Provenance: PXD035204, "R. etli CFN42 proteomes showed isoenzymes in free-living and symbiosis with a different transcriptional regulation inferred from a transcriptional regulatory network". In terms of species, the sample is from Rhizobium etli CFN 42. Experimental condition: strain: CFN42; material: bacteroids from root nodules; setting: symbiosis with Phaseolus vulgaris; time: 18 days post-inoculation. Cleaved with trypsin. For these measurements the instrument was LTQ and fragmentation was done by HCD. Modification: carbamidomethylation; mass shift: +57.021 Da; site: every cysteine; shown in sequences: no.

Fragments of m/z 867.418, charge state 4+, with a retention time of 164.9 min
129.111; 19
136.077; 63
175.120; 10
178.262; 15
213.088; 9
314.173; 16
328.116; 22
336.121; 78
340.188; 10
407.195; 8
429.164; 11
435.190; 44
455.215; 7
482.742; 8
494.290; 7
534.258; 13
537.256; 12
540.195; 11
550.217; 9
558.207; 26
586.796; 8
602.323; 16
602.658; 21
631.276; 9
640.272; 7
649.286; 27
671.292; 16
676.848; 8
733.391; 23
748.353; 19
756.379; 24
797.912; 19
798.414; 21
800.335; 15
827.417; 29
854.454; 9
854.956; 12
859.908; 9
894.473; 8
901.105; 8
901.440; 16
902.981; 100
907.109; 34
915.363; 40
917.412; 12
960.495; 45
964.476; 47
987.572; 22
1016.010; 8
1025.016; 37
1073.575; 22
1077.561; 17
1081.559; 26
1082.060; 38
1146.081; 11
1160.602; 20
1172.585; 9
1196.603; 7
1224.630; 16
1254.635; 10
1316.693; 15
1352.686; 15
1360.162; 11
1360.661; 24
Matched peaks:
ion	m/z
y1	175.12
y7	756.38
y8	827.42
y9	964.48
y9++	482.74
y10	1077.56
y11	1224.63
y12	1352.69
y12++	676.85
y13++	733.39
y14++	797.91
y15++	854.45
y16++	902.98
y16+++	602.32
y17++	960.50
y18++	1025.02
y19++	1081.56
y20++	1146.08
y21++	1196.60
y24++	1360.16
y24+++	907.11
b3	336.12
b4	435.19
b5	534.26
b6	649.29
b7	748.35
y16-NH3++	894.47
y18-H2O++	1016.01
b6-H2O	631.28
a4	407.20
internal PD	213.09
internal VVD	314.17
internal PDD	328.12
internal PLE	340.19
internal PDDT	429.16
internal LEDP	455.22
internal PDDTE	558.21
internal PDDTEL	671.29
imm Y	136.08
y16+++ isotope	602.66
y14++ isotope	798.41
y15++ isotope	854.96
y19++ isotope	1082.06
y24++ isotope	1360.66
Possible peptides:
  DGYVVDVPDDTELEDPLEIQFIHAGGQTHTR: secure, 99%
Modifications: none | Calculated monoisotopic mass: 3465.6325 Da | Backbone bonds with an ion: 21 of 30 | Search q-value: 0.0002 | Protein match: ABC transporter involved in Fe-S cluster assembly, permease protein (sufD, Q2K806) | Observed mass: 3465.643 Da | Order not fixed by the main ion series: D1-Y3, P8-D10, G25-T30